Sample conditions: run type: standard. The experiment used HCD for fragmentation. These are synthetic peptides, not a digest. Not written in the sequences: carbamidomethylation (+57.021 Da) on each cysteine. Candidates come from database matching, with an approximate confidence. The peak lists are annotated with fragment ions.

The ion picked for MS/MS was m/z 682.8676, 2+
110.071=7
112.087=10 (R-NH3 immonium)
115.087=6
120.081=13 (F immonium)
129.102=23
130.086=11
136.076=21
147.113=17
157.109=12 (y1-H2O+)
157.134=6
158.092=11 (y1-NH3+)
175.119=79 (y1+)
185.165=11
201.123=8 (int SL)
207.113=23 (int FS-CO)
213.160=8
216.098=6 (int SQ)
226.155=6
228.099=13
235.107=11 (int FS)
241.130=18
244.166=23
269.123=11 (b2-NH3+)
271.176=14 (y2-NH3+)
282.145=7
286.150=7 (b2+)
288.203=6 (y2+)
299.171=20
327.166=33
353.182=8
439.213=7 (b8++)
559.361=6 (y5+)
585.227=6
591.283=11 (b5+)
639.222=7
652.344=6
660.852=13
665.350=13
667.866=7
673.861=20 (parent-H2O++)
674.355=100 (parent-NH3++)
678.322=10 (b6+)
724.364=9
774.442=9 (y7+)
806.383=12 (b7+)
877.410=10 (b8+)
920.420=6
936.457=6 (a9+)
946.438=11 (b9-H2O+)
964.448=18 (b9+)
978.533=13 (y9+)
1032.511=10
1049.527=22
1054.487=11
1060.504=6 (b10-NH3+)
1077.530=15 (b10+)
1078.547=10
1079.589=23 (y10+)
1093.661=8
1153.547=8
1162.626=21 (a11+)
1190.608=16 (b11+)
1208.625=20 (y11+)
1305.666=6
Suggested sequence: RETGFSQASLLR
Confidence: 0.99
Alternative assignments: -
Modifications: none | Theoretical neutral mass: 1363.7208 Da | Share of listed intensity explained: 59% | Backbone bonds with an ion: 10 of 11